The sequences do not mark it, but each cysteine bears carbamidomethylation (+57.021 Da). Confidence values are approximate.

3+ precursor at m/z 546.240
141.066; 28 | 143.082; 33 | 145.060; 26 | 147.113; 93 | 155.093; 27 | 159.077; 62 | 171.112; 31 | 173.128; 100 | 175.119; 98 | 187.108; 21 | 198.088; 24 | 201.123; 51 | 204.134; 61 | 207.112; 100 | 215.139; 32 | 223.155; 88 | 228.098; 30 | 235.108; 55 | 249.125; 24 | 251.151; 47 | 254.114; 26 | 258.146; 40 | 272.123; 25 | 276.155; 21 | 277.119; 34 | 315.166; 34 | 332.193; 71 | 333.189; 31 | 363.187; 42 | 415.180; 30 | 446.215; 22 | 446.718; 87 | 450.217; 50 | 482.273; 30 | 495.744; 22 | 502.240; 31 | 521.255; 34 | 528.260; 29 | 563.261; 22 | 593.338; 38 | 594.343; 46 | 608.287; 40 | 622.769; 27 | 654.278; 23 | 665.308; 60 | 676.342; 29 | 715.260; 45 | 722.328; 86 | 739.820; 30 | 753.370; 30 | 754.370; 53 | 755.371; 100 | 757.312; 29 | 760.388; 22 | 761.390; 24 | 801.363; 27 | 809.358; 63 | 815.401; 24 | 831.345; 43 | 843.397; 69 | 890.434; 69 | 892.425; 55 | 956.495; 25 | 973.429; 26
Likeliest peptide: GTSFEAAAASGGSASSEK + a sodium ion in place of a proton (+21.982 Da) (site open)
Assignment confidence: 90%
Could also be: nothing close
Protein: Electron transfer flavoprotein subunit alpha, mitochondrial (Etfa, P13803) | Protein positions: 170-187 | Species: Rattus norvegicus | Measured neutral mass: 1635.698 Da
Assignments: y1 147.113, y8 722.328, y9 809.358, b2 159.077, y7 665.308, y4 450.217, y3 363.187, y6 608.287, y2-H2O 258.146, y5 521.255, y16++ 739.820, b3-H2O 228.098, b8 757.312, b2-H2O 141.066, y14++ 622.769, y2 276.155

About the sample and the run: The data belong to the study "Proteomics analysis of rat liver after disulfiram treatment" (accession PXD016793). Sample source (organism): Rattus norvegicus. Conditions of this sample: strain: Sprague-Dawley; material: liver; treatment: none (standard diet alone); dose: 0 mg/kg body weight; medium: standard diet; time: 12 weeks. The protease used was trypsin. Instrument: Q Exactive (fragmentation by HCD).